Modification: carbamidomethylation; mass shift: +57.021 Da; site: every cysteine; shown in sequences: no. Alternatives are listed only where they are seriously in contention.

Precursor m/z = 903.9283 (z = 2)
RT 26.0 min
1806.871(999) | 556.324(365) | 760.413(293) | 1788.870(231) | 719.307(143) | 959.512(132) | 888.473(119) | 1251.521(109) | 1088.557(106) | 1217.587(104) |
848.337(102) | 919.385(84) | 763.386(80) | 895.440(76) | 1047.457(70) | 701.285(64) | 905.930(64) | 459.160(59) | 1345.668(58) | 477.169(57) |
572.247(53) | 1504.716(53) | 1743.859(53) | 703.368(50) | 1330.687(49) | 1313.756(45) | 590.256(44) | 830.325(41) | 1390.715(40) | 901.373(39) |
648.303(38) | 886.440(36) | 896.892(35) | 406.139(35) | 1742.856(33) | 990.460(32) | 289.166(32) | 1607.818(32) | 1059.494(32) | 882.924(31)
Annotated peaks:
289.166	y2
556.324	y5
760.413	y7
888.473	y8
959.512	y9
1088.557	y10
1217.587	y11
1330.687	y12
477.169	b4
590.256	b5
719.307	b6
848.337	b7
919.385	b8
1251.521	b11
459.160	b4-H2O
572.247	b5-H2O
701.285	b6-H2O
830.325	b7-H2O
901.373	b8-H2O
Sequences that fit:
* EM[Oxidation]EALEEAQGFPVANR, high, 99%
Mods: oxidation on M2
Chemical formula: C76H119N21O28S
Error: +9.2 ppm
Bonds covered: 8 of 15
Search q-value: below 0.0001
Neutral mass: 1805.842 Da
Residues the ladder does not order: E1-A4, G10-F11, P12-A14, N15-R16

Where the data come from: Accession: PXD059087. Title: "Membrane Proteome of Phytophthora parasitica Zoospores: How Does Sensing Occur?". The sample comes from Phytophthora nicotianae. Conditions of this sample: material: zoospore flagella membrane fraction; time: zoospore stage; medium: V8 liquid medium, then 2% water agar for 7 days, zoospores released in water; extract: membrane-enriched (Mem-PER), SDS-PAGE gel band in-gel tryptic digest. Peptides were produced with trypsin as the protease. The instrument in this experiment was timsTOF Pro.